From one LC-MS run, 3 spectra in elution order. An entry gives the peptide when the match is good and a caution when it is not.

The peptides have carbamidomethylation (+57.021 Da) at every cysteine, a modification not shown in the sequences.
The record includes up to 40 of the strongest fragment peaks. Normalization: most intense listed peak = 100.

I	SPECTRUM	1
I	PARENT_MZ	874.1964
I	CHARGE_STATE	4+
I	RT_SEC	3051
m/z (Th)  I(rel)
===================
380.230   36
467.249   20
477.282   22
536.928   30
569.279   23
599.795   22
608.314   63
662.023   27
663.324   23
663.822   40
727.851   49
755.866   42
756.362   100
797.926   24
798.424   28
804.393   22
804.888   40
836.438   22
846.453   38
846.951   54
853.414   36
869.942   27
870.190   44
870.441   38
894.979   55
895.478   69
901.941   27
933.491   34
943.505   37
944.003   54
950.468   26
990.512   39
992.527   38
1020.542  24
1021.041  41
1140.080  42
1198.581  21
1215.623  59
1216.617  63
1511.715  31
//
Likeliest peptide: GRPQGPPQQ(+0.98)GGHQQGPPPPPPGKPQGPPPQGGRPQ, 30%; or GRPQ(+0.98)GPPQQGGHQQGPPPPPPGKPQGPPPQGGRPQ, 30%; or GRPQGPPQ(+0.98)QGGHQQGPPPPPPGKPQGPPPQGGRPQ, 25%; or anything else, 15%
The peaks do not settle the modification site.
Identified fragments for the first candidate: y8 (836.438), y9 (933.491), y9++ (467.249), y10 (990.512), y12 (1215.623), y12++ (608.314), y16++ (797.926), y17++ (846.453), y18++ (894.979), y19++ (943.505), y21++ (1020.542), b12 (1198.581), b12++ (599.795), b13++ (663.822), b14++ (727.851), b15 (1511.715), b15++ (756.362), b16++ (804.888), b16+++ (536.928), b17++ (853.414), b17+++ (569.279), b18++ (901.941), b19++ (950.468), b23++ (1140.080), prec-NH3++++ (869.942), internal-PPGK (380.230), internal-PPPGK (477.282), y16++ isotope (798.424), y17++ isotope (846.951), prec-NH3++++ isotope (870.190), prec-NH3++++ 2nd isotope (870.441), y18++ isotope (895.478), y19++ isotope (944.003), y21++ isotope (1021.041), y12 isotope (1216.617)

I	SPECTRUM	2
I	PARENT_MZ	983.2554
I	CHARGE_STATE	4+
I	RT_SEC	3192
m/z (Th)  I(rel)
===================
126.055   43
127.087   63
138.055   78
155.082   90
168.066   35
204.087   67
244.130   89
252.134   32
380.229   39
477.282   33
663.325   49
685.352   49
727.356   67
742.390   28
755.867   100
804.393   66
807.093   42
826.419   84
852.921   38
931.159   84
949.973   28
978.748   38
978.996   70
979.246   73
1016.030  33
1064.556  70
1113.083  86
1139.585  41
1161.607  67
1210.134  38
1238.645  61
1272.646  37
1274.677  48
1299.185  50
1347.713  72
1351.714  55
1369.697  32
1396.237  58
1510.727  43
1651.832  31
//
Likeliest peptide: GRPQGPPQQGGHQQGPPPPPPGKPQGPPPQGGRPQGPPQG isolated at M+1, 90%
Identified fragments: y13 (1272.646), y14 (1369.697), y14++ (685.352), y17 (1651.832), y17++ (826.419), y21++ (1016.030), y22++ (1064.556), y23++ (1113.083), y23+++ (742.390), y24++ (1161.607), y25++ (1210.134), y25+++ (807.093), y26++ (1238.645), b13++ (663.325), b14++ (727.356), b15 (1510.727), b15++ (755.867), b16++ (804.393), b17++ (852.921), b19++ (949.973), b23++ (1139.585), prec-NH3++++ (978.748), internal-GP-CO (127.087), internal-GP (155.082), internal-GPP (252.134), internal-PPGK (380.229), internal-PPPGK (477.282), prec-NH3++++ isotope (978.996), prec-NH3++++ 2nd isotope (979.246)

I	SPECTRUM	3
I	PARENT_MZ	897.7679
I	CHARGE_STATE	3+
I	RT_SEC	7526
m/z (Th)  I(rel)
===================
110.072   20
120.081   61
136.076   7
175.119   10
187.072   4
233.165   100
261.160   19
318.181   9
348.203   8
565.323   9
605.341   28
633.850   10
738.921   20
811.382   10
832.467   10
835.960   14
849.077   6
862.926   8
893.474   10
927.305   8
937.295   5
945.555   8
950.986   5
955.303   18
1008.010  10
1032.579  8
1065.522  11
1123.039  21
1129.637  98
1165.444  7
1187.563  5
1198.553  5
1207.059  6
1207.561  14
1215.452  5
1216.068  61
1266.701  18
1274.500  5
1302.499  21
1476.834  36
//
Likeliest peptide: FIGEDDNDDGHPLHPSLNIPYGIR, 99%
Identified fragments: y1 (175.119), y5 (605.341), y7 (832.467), y8 (945.555), y9 (1032.579), y10 (1129.637), y10++ (565.323), y11 (1266.701), y11++ (633.850), y13 (1476.834), y13++ (738.921), y15++ (835.960), y16++ (893.474), y17++ (950.986), y18++ (1008.010), y19++ (1065.522), y20++ (1123.039), y21++ (1187.563), y22++ (1216.068), b2 (261.160), b3 (318.181), b11 (1215.452), y22-H2O++ (1207.059), y22-NH3++ (1207.561), a2 (233.165), internal-GE (187.072), internal-HPL (348.203), imm. H (110.072), imm. F (120.081), imm. Y (136.076)

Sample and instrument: The origin of the sample is Homo sapiens. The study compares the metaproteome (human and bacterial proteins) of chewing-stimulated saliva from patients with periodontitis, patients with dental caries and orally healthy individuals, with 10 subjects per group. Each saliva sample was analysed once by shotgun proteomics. Sample details: material: stimulated saliva; extract: LysC and trypsin digest; method: nano-LC C18 reversed phase, Q Exactive HF, top12 DDA HCD. The spectra were recorded with HCD fragmentation.